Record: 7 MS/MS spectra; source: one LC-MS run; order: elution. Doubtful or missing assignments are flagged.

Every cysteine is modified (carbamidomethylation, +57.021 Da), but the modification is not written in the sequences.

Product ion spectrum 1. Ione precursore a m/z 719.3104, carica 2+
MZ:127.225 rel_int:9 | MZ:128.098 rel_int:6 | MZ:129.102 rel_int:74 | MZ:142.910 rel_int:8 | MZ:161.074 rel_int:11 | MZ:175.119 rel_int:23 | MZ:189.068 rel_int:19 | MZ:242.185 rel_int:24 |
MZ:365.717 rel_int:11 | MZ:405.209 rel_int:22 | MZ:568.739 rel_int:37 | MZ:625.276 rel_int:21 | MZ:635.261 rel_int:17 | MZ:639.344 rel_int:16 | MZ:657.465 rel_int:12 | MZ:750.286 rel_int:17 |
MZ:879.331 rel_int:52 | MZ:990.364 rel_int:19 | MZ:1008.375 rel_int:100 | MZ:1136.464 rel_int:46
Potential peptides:
- GMLKEEDDDTER: 0.99
Matched peaks:
161.07: a2
175.12: y1
189.07: b2
242.19: int. LK
405.21: y3
568.74: y9^2
625.28: y10^2
635.26: y5
750.29: y6
879.33: y7
990.36: y8-H2O
1008.38: y8
1136.46: y9

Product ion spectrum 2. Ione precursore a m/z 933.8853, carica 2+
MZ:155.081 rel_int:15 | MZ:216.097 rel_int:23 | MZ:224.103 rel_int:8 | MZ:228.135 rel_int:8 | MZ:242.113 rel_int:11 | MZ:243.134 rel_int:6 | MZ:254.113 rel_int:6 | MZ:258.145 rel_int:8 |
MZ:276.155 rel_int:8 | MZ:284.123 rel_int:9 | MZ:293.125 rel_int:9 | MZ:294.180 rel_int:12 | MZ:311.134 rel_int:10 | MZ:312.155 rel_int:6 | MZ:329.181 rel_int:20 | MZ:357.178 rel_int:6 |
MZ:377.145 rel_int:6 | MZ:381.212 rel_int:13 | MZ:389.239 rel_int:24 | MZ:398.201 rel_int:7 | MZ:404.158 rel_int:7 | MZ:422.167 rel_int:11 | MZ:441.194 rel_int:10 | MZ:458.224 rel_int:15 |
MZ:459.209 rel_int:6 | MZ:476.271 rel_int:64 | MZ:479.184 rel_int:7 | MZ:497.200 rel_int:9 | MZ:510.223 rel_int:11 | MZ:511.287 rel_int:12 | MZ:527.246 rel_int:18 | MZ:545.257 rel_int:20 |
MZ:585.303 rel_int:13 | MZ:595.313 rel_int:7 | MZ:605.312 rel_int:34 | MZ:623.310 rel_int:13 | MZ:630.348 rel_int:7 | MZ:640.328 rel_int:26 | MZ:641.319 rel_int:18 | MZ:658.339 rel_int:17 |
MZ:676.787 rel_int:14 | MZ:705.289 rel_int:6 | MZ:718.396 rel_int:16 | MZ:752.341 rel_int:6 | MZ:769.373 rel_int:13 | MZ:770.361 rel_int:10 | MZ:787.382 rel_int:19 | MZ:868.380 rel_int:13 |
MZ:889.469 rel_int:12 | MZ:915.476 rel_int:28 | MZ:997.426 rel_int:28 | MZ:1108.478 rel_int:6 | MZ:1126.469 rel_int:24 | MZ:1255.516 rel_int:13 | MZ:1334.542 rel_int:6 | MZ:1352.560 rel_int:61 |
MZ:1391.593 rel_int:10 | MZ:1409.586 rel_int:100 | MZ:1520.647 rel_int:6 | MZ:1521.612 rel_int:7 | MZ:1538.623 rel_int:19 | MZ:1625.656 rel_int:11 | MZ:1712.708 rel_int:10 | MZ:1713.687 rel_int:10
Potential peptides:
- GPSSEGPEEED[Dehydrated]GEGFSFK: 0.75
- GPSSEGPEEEDGE[Dehydrated]GFSFK: 0.10
Matched peaks under the best match:
155.08: b2
224.10: b3-H2O
242.11: b3
284.12: int. EGP
294.18: y2
311.13: b4-H2O
381.21: y3
497.20: b6-H2O
585.30: y5
676.79: y12^2
705.29: y13^2
868.38: y8
997.43: y9
1126.47: y10
1255.52: y11
1334.54: y12-H2O
1352.56: y12
1409.59: y13
1521.61: y14-NH3
1538.62: y14
1625.66: y15
1712.71: y16

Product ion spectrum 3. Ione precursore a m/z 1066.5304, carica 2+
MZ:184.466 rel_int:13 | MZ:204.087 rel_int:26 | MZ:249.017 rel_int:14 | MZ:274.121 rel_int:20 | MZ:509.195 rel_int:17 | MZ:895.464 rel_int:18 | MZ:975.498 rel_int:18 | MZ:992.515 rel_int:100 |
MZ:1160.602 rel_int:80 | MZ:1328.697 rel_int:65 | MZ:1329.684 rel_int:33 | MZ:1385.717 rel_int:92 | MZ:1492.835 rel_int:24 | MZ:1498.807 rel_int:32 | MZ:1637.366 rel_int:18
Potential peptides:
- WSSLCLGPAPAPPGPVSPEGR: 0.90
Matched peaks:
274.12: b2
895.46: y9
975.50: y10-NH3
992.52: y10
1160.60: y12
1328.70: y14
1385.72: y15
1498.81: y16

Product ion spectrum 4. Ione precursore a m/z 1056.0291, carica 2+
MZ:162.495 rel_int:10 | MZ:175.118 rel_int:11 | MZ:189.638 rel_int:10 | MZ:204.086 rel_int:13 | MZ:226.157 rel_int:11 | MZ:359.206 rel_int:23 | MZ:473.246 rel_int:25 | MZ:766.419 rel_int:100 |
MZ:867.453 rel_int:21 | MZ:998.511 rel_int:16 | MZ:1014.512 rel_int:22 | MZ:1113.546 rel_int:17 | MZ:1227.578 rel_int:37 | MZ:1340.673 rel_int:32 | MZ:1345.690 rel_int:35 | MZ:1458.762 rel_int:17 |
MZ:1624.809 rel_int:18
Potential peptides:
- SVVNSGNLLNDMTPPVNPSR: 0.99
Matched peaks:
175.12: y1
359.21: y3
473.25: y4
766.42: y7
867.45: y8
998.51: b10
1113.55: b11
1227.58: y11
1340.67: y12
1624.81: y15

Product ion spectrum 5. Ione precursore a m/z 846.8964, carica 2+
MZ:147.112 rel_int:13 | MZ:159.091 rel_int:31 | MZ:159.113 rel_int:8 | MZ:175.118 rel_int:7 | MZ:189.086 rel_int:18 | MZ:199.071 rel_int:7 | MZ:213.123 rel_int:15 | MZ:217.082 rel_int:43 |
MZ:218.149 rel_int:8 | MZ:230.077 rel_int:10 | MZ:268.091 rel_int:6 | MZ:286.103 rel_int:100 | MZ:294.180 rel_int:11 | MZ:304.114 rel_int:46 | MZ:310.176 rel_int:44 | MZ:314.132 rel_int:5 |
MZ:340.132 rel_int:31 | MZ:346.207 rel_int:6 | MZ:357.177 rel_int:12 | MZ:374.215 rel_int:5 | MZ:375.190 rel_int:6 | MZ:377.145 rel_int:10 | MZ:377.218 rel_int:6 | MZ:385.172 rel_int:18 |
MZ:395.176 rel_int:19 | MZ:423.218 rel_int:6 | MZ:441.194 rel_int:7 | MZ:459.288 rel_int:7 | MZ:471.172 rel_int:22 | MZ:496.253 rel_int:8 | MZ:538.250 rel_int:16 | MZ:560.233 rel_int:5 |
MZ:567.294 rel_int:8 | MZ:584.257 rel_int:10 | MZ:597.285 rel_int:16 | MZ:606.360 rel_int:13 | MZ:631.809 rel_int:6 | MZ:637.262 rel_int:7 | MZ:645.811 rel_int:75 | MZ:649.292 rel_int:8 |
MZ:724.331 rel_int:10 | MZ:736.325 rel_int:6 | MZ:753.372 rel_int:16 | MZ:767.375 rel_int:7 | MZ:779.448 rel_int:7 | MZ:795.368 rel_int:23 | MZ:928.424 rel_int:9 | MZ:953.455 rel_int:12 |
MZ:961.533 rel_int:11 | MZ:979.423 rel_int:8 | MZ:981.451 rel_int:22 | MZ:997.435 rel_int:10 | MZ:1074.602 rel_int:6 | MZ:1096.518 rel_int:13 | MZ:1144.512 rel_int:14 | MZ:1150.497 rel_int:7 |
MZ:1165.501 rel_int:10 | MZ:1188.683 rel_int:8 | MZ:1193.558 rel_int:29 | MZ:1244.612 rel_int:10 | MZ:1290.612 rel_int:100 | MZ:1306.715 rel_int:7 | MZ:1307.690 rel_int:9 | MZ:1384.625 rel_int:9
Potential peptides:
- SESVPPVT[Formyl]DWAWYK: 0.90
Matched peaks:
147.11: y1
159.09: immonium W
189.09: a2
199.07: b2-H2O
217.08: b2
286.10: b3-H2O
294.18: int. VPP
304.11: b3
310.18: y2
385.17: b4-H2O
441.19: int. PVT[Formyl]D
496.25: y3
538.25: int. PPVT[Formyl]D
567.29: y4
597.29: b6
645.81: y10^2
724.33: int. PPVT[Formyl]DW
753.37: y5
979.42: y7-H2O
997.44: y7
1096.52: y8
1193.56: y9
1290.61: y10

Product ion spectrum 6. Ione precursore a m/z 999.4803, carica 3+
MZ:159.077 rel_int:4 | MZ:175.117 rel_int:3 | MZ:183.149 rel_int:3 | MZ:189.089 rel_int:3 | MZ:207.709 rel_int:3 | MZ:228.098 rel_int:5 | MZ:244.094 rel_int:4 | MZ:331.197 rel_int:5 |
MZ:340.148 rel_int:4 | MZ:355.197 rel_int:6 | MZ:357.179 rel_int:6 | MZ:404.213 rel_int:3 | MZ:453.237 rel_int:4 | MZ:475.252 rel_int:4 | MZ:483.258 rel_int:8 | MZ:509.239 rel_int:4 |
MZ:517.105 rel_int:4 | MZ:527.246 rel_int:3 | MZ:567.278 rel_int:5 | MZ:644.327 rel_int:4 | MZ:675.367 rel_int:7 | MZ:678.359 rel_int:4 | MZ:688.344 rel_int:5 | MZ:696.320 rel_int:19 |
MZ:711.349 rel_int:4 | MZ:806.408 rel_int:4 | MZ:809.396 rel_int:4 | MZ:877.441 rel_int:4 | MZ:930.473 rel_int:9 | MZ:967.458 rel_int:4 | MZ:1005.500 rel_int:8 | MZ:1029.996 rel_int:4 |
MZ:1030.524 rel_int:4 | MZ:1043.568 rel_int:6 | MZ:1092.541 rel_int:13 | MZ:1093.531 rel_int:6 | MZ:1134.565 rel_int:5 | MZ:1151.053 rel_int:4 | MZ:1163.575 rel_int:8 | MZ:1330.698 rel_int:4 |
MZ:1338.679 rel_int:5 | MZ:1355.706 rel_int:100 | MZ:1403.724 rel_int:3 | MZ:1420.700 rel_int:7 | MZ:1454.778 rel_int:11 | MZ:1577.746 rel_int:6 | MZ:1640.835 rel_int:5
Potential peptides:
- [Glu->pyro-Glu]-EVELNELEPEKQPMNAASGAAMSLAGAEK: 0.75
Matched peaks:
340.15: b3
355.20: int. PEK
357.18: int. ELN
404.21: y4
453.24: b4
475.25: y5
483.26: int. PEKQ
567.28: b5
675.37: y7
696.32: b6
711.35: int. PEKQPM
806.41: y8
809.40: b7
877.44: y9
930.47: y10-H2O
1005.50: y11
1030.00: y21^2
1092.54: y12
1151.05: y23^2
1163.58: y13
1420.70: b12

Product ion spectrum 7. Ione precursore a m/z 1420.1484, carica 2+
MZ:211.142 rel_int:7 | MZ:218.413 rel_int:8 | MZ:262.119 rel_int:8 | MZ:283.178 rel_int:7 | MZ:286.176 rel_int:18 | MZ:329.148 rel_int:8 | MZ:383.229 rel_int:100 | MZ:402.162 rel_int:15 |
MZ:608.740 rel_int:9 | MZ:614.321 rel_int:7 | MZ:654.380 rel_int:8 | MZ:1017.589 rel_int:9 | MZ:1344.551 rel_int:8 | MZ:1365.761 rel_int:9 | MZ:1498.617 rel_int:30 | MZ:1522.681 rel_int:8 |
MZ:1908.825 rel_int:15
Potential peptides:
- SGDAAIVDMVPGKPMCVESFSDYPPLG: 0.60
Matched peaks:
283.18: int. PGK
286.18: y3
383.23: y4
402.16: b5
614.32: b7

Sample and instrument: This sample is of Homo sapiens origin. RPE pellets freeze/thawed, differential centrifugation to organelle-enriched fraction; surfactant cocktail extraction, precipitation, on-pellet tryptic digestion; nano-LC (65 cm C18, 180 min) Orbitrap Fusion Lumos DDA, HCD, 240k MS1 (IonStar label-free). Sample conditions: material: retinal pigment epithelium, organelle-enriched fraction; clinical group: no AMD (Minnesota Grading System stage 1). The protein sample was treated with trypsin for digestion. Note that the instrument was Orbitrap Fusion Lumos.